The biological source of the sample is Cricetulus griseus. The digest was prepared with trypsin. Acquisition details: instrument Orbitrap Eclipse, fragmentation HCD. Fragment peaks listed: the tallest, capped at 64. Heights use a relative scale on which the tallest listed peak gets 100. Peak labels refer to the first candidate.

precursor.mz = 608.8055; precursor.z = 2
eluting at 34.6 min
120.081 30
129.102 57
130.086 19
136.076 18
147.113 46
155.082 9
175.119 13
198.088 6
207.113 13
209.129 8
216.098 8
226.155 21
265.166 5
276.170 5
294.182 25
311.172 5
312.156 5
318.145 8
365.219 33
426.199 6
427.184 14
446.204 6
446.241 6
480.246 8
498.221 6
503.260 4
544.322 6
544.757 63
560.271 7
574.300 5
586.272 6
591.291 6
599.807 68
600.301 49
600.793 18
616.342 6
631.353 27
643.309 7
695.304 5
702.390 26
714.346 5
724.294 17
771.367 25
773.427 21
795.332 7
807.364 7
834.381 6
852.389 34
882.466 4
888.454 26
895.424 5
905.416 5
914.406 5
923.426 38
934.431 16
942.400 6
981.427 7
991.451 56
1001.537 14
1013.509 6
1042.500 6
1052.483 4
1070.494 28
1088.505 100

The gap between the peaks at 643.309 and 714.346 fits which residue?
Subtraction gives 71.037, which matches the residue mass of alanine (A) (71.037).

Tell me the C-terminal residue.
K, that is, lysine.

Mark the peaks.
y1 +K: 147.113
y2 +F: 294.182
y3 +A: 365.219
y4 +D: 480.246
y5 +Y: 643.309
y6 +A: 714.346
y7 +G: 771.367
y8 +Y: 934.431
y9 +G: 991.451
y10 +P: 1088.505
y10²⁺: 544.757
b2 +KP: 226.155
b4 +GY: 446.241
b5 +G: 503.260
b6 +A: 574.300
b8 +YD: 852.389
b9 +A: 923.426
b10 +F: 1070.494
y1-H2O: 129.102
y1-NH3: 130.086
y2-H2O: 276.170
b2-NH3: 209.129
b3-H2O: 265.166
b8-H2O: 834.381
b9-H2O: 905.416
b10-H2O: 1052.483
a10: 1042.500
int PG: 155.082
int PGY: 318.145
int PGYGA: 446.204
imm(F): 120.081
imm(Y): 136.076

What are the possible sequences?
KPGYGAYDAFK
Conf.: very high
Probably mixed in: QSLDAASQQLR, 2+, precursor 608.82. Ions: y1 175.119, b2 216.098, y4 544.322, y5 631.353, y6 702.390, y7 773.427, y8 888.454, y9 1001.537